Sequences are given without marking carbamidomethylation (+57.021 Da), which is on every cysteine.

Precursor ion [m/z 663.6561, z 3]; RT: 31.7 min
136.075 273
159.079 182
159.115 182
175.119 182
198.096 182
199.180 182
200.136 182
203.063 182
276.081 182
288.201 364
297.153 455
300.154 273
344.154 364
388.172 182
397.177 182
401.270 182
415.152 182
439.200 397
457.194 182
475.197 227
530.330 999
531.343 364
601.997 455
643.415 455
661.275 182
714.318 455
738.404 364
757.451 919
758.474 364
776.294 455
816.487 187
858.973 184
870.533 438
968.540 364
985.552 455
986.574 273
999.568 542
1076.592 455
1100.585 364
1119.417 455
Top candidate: NCISADDLDDLNIEIIR, probability 0.99
Modified residues: only the fixed ones | Molecular formula: C82H137N23O32S | Theoretical neutral mass: 1987.9521 Da | Intensity explained: 45% | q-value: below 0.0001 | Observed mass: 1987.946 Da | Stretches of unproven order: N1-I3, A5-D7, E14-I15
Annotation:
136.075 273 ?
159.079 182 ?
159.115 182 ?
175.119 182 y1
198.096 182 ?
199.180 182 ?
200.136 182 ?
203.063 182 ?
276.081 182 ?
288.201 364 y2
297.153 455 ?
300.154 273 ?
344.154 364 ?
388.172 182 b3
397.177 182 ?
401.270 182 ?
415.152 182 ?
439.200 397 ?
457.194 182 b4-H2O
475.197 227 b4
530.330 999 y4
531.343 364 ?
601.997 455 ?
643.415 455 y5
661.275 182 ?
714.318 455 ?
738.404 364 ?
757.451 919 y6
758.474 364 ?
776.294 455 b7
816.487 187 ?
858.973 184 ?
870.533 438 y7
968.540 364 y8-NH3
985.552 455 y8
986.574 273 ?
999.568 542 ?
1076.592 455 ?
1100.585 364 y9
1119.417 455 b10

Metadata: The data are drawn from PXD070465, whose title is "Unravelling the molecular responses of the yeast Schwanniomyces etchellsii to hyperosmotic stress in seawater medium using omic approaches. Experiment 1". The digesting enzyme was trypsin. Analysis was carried out on TripleTOF 6600+.